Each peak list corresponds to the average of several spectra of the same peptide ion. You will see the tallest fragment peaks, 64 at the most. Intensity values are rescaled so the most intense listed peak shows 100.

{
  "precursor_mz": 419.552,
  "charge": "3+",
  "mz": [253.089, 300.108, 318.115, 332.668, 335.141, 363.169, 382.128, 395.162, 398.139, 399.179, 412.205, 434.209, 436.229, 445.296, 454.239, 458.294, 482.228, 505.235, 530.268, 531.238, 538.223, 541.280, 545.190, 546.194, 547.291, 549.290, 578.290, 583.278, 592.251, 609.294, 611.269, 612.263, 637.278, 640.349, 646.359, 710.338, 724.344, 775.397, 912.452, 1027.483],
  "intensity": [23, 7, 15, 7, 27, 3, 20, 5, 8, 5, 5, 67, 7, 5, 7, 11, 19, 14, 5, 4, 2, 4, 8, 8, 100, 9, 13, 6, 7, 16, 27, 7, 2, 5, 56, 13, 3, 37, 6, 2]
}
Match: TKDHEVLVC(+57.02)R - near certain
Modified residues: carbamidomethylation on C9
Elemental formula: C52H89N17O17S
Theoretical neutral mass: 1255.6343 Da
Share of listed intensity explained: 79%
Peaks accounted for: 253.089 -> DH internal, 318.115 -> y2-NH3, 335.141 -> y2, 382.128 -> DHE internal, 412.205 -> b7++, 434.209 -> y3, 454.239 -> a4, 482.228 -> b4, 505.235 -> y8-H2O++, 530.268 -> y4-NH3, 547.291 -> y4, 578.290 -> y9++, 583.278 -> a5, 611.269 -> b5, 612.263 -> b5 M+1, 646.359 -> y5, 710.338 -> b6, 775.397 -> y6, 912.452 -> y7, 1027.483 -> y8

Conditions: Sample origin: Zea mays. Precursors were fragmented using CID.